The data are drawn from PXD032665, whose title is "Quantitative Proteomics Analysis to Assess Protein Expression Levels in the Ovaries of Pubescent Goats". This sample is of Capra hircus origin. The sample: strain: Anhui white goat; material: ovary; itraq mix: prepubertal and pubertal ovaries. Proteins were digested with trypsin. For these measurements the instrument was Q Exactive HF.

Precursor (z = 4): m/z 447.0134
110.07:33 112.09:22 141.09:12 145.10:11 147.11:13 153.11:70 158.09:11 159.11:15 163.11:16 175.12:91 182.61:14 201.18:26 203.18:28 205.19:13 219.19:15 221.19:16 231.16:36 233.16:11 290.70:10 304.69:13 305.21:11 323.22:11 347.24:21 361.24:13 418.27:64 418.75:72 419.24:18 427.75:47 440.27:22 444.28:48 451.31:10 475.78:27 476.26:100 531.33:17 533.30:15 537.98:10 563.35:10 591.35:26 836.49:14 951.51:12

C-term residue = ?
R = arginine.

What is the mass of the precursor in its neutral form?
Take the m/z, subtract 1.00728, multiply what remains by 4, and you get 1784.024 Da.

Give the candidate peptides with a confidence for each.
(+304.21)-RFIDNLK(+304.21)DR
Certainty: 0.90

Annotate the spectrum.
112.09: R-NH3 immonium
158.09: y1-NH3
175.12: y1
231.16: b1 2+
304.69: b2 2+
361.24: b3 2+
418.27: y4 2+
418.75: b4 2+
475.78: b5 2+
591.35: b2-NH3
836.49: b4

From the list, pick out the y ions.
y1 and y4.